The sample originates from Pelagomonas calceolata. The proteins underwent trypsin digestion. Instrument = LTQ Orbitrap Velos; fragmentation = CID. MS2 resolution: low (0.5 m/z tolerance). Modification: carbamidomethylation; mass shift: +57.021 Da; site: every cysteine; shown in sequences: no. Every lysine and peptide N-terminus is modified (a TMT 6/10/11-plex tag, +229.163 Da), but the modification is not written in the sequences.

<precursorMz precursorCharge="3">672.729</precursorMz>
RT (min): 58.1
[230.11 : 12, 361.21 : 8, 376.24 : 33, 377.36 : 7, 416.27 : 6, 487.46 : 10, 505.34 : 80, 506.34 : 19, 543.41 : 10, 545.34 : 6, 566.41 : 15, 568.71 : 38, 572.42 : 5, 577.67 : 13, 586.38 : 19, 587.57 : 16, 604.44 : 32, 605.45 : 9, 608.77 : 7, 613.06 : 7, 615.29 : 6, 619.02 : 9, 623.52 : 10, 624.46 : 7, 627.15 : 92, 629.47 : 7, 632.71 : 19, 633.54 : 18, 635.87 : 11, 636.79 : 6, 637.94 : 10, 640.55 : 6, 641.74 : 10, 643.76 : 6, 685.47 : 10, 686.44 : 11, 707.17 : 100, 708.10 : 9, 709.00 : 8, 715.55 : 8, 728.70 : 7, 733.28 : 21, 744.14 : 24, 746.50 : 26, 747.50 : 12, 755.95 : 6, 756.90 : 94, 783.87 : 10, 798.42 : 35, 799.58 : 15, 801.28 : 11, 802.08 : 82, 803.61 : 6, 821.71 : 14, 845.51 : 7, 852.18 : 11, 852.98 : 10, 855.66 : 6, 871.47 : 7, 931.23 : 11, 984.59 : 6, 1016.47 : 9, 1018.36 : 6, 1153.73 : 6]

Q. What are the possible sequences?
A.
* GAITIIGGGDSVAAVEK (confidence 0.99)

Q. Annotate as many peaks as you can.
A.
  376.24 y(1)
  377.36 y(1) M+1
  505.34 y(2)
  506.34 y(2) M+1
  572.42 b(4)
  586.38 b(11) 2+ or y(3)-H2O
  604.44 y(3)
  605.45 y(3) M+1
  627.15 b(12)-H2O 2+
  635.87 b(12) 2+
  685.47 b(5)
  707.17 b(14) 2+
  746.50 y(5)
  747.50 y(5) M+1
  756.90 b(15) 2+
  798.42 b(6)
  799.58 b(6) M+1
  845.51 y(6)
  855.66 b(7)
  1153.73 b(11)-H2O